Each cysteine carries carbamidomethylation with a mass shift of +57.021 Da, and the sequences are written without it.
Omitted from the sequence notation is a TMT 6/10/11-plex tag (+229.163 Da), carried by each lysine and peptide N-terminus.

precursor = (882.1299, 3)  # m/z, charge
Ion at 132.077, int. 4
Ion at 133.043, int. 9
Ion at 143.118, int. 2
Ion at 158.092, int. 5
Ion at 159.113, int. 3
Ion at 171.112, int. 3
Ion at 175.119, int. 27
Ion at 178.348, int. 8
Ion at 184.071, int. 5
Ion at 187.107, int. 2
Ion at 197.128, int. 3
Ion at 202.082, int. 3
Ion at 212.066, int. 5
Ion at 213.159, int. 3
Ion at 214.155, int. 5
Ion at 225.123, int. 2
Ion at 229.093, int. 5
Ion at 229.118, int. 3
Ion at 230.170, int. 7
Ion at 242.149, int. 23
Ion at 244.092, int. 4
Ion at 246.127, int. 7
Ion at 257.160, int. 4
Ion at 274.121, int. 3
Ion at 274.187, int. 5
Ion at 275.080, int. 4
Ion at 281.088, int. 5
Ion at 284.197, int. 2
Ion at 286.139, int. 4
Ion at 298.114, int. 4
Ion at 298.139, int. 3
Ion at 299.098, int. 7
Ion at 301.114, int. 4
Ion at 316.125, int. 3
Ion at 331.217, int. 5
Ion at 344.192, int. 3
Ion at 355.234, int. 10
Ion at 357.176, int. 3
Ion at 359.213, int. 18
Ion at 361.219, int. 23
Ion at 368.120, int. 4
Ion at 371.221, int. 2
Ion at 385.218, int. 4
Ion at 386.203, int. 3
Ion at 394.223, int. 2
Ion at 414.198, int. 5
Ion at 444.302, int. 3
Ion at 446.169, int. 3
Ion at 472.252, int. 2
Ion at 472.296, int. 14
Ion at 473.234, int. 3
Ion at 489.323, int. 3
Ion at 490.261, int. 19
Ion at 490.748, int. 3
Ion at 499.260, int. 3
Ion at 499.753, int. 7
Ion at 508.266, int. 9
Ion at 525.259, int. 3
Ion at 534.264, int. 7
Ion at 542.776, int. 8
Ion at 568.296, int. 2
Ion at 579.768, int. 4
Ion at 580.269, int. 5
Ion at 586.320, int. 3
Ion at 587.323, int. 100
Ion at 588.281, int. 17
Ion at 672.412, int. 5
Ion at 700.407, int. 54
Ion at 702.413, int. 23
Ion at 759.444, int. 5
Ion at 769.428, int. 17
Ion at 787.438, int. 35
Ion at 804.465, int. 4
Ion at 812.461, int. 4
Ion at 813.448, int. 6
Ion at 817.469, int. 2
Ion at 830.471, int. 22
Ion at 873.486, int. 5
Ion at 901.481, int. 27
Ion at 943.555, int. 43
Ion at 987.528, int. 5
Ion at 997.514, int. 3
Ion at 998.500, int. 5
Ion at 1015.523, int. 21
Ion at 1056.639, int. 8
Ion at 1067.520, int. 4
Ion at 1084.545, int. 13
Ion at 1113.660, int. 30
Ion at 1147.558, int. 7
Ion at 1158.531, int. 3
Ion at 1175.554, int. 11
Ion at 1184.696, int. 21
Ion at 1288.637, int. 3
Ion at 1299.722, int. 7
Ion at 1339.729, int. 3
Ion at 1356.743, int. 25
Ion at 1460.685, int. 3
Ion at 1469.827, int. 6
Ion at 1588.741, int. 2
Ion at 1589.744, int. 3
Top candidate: ELDLSNNCLGDAGILQLVESVR [firm, 99%]
PTMs: only the fixed ones
Formula: C109[13C]4H191N30[15N]O39S
Monoisotopic mass: 2643.3741 Da
Backbone bonds with an ion: 20 of 21
Source protein: Ribonuclease inhibitor (RNH1, P13489)
Peak identities: Imm-C(cam) 133.043, int. LG-CO 143.118, y1-NH3 158.092, int. SV-CO 159.113, int. LG 171.112, y1 175.119, int. SN-H2O 184.071, int. SV 187.107, int. SN 202.082, int. LV 213.159, int. LQ-CO 214.155, int. NN 229.093, int. LD 229.118, tag ion 230.170, int. LQ 242.149, int. GDA 244.092, int. CL-CO 246.127, y2-NH3 257.160, int. CL 274.121, y2 274.187, int. NC 275.080, int. GIL 284.197, int. LGD 286.139, int. SNN-H2O 298.114, int. GDAG 301.114, int. SNN 316.125, a1 331.217, y3-NH3 344.192, int. ILQ 355.234, int. LGDA 357.176, b1 359.213, y3 361.219, a2 444.302, int. CLGD 446.169, y4-H2O 472.252, b2 472.296, y4-NH3 473.234, y4 490.261, b3 587.323, a4 672.412, b4 700.407, y6 702.413, a5 759.444, b5-H2O 769.428, b5 787.438, y7-H2O 812.461, y7-NH3 813.448, y7 830.471, a6 873.486, b6 901.481, y8 943.555, a7 987.528, b7-H2O 997.514, b7-NH3 998.500, b7 1015.523, y9 1056.639, y10 1113.660, a8 1147.558, b8-NH3 1158.531, b8 1175.554, y11 1184.696, b9 1288.637, y12 1299.722, y13-NH3 1339.729, y13 1356.743, b11 1460.685, y14 1469.827, b13 1588.741, b13 M+1 1589.744

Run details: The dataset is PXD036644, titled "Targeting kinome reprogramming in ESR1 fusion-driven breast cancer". Species in the dataset: Homo sapiens and Mus musculus. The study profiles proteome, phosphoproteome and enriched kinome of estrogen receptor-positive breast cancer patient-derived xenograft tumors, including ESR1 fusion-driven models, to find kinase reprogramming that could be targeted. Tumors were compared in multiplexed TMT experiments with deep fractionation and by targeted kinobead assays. The digestion used trypsin. The peptide ions were fragmented by HCD; the mass spectrometer was LTQ Orbitrap.